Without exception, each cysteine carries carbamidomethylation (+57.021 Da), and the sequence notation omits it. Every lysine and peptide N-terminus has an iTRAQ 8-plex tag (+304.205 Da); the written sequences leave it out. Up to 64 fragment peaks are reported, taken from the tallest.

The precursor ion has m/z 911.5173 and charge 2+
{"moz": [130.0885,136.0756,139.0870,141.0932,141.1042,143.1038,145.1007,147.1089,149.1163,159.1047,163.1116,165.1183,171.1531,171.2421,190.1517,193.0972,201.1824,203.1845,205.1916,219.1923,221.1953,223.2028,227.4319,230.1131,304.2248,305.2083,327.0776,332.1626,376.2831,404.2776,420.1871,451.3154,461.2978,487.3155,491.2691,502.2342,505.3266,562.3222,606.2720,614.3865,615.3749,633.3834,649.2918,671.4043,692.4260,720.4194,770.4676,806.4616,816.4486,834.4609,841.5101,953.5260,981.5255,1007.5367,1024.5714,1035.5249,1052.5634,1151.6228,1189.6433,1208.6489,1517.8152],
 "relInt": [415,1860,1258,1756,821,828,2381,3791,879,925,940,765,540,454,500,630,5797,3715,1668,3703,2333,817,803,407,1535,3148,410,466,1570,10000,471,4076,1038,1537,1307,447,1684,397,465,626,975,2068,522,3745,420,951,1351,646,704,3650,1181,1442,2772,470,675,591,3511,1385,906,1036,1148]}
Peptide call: VTQSNFAVGYK
Certainty: very high
Modifications: only the fixed ones; Formula: C69[13C]14H132N20[15N]2O23; Calculated monoisotopic mass: 1821.0246 Da; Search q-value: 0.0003; Neutral mass: 1821.020 Da; Stretches of unproven order: none
Assigned peaks: y1 at 451.3154 | y2 at 614.3865 | y3 at 671.4043 | y4 at 770.4676 | y5 at 841.5101 | y8 at 1189.6433 | b1 at 404.2776 | b2 at 505.3266 | b3 at 633.3834 | b4 at 720.4194 | b5 at 834.4609 | b6 at 981.5255 | b7 at 1052.5634 | b8 at 1151.6228 | b9 at 1208.6489 | b2-H2O at 487.3155 | b3-H2O at 615.3749 | b5-H2O at 816.4486 | b7-NH3 at 1035.5249 | a1 at 376.2831 | a4 at 692.4260 | a5 at 806.4616 | a6 at 953.5260 | a7 at 1024.5714 | int. TQ at 230.1131 | int. SNFA at 420.1871 | immonium Y at 136.0756 | whole tag at 305.2083

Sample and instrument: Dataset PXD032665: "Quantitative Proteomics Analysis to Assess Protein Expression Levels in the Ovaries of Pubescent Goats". Biological source: Capra hircus. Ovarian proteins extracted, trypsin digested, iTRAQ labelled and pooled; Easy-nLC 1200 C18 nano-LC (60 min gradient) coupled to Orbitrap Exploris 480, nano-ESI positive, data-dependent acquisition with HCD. The enzyme used for digestion was trypsin.